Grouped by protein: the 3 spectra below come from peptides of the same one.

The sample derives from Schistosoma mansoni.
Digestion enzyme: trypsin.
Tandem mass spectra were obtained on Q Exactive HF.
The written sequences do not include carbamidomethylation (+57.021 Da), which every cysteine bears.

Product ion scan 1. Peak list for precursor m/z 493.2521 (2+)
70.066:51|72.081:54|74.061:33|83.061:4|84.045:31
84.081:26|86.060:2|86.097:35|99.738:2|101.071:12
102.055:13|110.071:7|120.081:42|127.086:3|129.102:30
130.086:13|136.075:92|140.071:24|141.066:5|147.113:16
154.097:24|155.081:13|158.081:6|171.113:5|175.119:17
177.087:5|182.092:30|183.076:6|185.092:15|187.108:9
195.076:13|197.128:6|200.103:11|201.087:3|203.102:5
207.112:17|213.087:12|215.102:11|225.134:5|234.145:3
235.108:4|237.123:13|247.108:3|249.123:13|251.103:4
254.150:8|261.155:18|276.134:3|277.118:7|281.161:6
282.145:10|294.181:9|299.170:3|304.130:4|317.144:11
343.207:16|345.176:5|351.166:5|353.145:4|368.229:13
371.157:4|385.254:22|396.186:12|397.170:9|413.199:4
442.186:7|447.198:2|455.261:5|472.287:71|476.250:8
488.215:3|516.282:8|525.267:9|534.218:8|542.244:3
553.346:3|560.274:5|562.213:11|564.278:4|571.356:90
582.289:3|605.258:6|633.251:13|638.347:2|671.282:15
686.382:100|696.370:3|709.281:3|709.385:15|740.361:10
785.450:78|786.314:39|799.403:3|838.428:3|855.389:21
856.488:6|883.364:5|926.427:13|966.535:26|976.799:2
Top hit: FEALYQSK
Assignment confidence: very strong
Annotated peaks:
* 136.075 = Y immonium
* 120.081 = F immonium
* 86.097 = L/I immonium
* 84.045 = E-H2O immonium
* 129.102 = y1-H2O+
* 84.081 = K-NH3 immonium
* 147.113 = y1+
* 709.385 = y6+
* 130.086 = y1-NH3+
* 102.055 = E immonium
* 249.123 = a2+
* 101.071 = Q immonium
* 525.267 = y4+
* 277.118 = b2+
* 345.176 = y3-NH3+
* 234.145 = y2+
* 838.428 = y7+
* 638.347 = y5+

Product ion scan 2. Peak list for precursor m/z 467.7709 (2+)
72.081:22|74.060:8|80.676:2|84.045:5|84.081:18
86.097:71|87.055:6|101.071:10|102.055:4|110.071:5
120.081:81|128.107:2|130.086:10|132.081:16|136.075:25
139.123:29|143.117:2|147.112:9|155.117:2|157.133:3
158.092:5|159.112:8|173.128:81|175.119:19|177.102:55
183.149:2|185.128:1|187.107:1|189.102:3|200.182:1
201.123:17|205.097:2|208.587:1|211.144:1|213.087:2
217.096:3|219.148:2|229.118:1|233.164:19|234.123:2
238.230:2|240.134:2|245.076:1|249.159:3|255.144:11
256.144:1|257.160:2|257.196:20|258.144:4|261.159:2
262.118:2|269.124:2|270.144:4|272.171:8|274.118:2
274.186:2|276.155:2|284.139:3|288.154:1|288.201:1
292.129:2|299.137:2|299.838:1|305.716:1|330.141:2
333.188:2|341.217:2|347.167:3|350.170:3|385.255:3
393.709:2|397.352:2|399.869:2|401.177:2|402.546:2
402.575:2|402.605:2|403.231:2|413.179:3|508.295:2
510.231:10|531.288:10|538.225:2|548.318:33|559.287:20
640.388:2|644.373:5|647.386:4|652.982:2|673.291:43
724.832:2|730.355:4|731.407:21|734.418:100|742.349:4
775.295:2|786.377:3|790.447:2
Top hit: TVSVYLPR
Assignment confidence: very strong
Annotated peaks:
* 734.418 = y6+
* 173.128 = a2+
* 86.097 = L/I immonium
* 548.318 = y4+
* 136.075 = Y immonium
* 72.081 = V immonium
* 175.119 = y1+
* 201.123 = b2+
* 255.144 = y2-NH3+
* 531.288 = y4-NH3+
* 159.112 = internal-VS-CO
* 74.060 = a1+
* 272.171 = y2+
* 158.092 = y1-NH3+
* 647.386 = y5+
* 270.144 = b3-H2O+
* 350.170 = internal-SVY
* 385.255 = y3+
* 183.149 = internal-LP-CO
* 288.154 = b3+
* 187.107 = internal-VS
* 211.144 = internal-LP
Looks chimeric with: GFSLQEVR, charge 2, m/z 468.25; its peaks: b2+ 205.097, y2+ 274.186, b3+ 292.129, y3+ 403.231, y5+ 644.373, y6+ 731.407

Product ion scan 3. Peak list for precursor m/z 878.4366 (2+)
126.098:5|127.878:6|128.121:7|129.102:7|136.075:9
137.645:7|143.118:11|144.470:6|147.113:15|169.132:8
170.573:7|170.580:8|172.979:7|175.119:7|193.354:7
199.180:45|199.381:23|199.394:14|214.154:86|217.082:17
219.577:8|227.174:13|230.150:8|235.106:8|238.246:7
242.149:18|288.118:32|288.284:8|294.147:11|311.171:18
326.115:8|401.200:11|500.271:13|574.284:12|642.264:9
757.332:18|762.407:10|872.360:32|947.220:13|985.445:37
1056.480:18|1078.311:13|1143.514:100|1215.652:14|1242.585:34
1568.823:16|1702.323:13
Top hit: LISEAVSALDSSYDSAK
Assignment confidence: very strong
Annotated peaks:
* 1143.514 = y11+
* 199.180 = a2+
* 985.445 = y9+
* 1242.585 = y12+
* 872.360 = y8+
* 288.118 = internal-SEA
* 1056.480 = y10+
* 757.332 = y7+
* 147.113 = y1+
* 227.174 = b2+
* 401.200 = internal-ISEA
* 136.075 = Y immonium
* 129.102 = y1-H2O+

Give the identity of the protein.
Formin binding protein and related proteins (A0A3Q0KHD4).

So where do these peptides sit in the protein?
TVSVYLPR (52-59), FEALYQSK (172-179), LISEAVSALDSSYDSAK (251-267).

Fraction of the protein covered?
They cover 6% of the protein, 33 of its 580 residues.